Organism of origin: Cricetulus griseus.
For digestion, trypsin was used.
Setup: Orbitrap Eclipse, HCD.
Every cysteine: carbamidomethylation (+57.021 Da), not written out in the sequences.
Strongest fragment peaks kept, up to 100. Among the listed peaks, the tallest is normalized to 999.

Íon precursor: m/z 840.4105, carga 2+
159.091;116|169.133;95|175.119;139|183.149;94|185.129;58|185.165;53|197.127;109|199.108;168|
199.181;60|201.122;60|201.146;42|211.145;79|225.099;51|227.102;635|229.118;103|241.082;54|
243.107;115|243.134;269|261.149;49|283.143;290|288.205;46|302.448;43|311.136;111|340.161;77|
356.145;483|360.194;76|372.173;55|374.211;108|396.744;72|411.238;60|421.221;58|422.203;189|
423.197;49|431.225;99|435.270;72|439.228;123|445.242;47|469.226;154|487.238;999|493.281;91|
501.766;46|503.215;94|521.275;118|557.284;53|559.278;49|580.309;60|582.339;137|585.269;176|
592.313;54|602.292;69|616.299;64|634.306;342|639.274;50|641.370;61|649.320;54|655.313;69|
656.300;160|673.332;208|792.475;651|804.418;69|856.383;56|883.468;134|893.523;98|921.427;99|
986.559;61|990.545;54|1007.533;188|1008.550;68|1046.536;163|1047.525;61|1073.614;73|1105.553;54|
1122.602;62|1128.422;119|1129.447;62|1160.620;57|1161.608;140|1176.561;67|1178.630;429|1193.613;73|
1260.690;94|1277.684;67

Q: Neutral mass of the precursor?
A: Multiplying (m/z − 1.00728) by 2 gives a neutral mass of 1678.806 Da.

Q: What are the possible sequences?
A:
* QNPVYAPLYFPEEL (confidence 99%)

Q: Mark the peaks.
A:
y2 +EL	261.149
y4 +PE	487.238
y5 +F	634.306
b2 +QN	243.107
b3 +P	340.161
b4 +V	439.228
b5 +Y	602.292
b6 +A	673.332
b8 +PL	883.468
b9 +Y	1046.536
b10 +F	1193.613
y2-18	243.134
y3-18	372.173
y4-18	469.226
y5-18	616.299
b2-18	225.099
b4-18	421.221
b4-17	422.203
b5-17	585.269
b6-18	655.313
b6-17	656.300
b10-17	1176.561
int PEE	356.145
int PVY	360.194
int PVYA	431.225
int YAPL	445.242
int FPEE	503.215
int PLYF	521.275